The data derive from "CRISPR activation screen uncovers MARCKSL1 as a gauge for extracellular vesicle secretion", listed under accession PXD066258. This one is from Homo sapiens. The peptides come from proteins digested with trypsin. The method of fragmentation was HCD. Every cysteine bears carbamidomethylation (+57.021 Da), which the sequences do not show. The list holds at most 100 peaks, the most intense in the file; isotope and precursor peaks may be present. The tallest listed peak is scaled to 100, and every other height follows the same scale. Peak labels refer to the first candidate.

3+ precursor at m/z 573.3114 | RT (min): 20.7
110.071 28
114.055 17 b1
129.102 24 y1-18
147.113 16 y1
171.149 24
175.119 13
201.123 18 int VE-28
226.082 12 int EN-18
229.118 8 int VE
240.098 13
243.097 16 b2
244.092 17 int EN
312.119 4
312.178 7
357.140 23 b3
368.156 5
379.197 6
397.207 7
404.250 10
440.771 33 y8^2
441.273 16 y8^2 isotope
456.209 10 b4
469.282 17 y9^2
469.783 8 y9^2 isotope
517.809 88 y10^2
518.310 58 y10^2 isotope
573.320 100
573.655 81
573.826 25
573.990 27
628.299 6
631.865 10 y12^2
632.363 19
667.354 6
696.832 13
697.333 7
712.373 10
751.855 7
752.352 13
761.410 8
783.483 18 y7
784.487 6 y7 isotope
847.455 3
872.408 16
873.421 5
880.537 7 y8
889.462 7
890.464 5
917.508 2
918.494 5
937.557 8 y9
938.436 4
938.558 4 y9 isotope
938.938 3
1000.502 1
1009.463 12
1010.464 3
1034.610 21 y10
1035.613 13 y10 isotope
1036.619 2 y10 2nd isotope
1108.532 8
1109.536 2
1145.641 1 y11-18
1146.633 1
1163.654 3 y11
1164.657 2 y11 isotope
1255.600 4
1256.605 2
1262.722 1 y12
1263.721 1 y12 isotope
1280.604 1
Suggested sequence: (ac)-AENVVEPGPPSAKRPK - near certain, 99%
Modified residues: acetylation on the N-terminus
Precursor mass error: -2.0 ppm
Intensity explained: 48%
Backbone bonds with an ion: 10 of 15
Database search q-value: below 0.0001
Protein match: Histone acetyltransferase p300 (EP300, Q09472)
Location: 2-17
Organism: Homo sapiens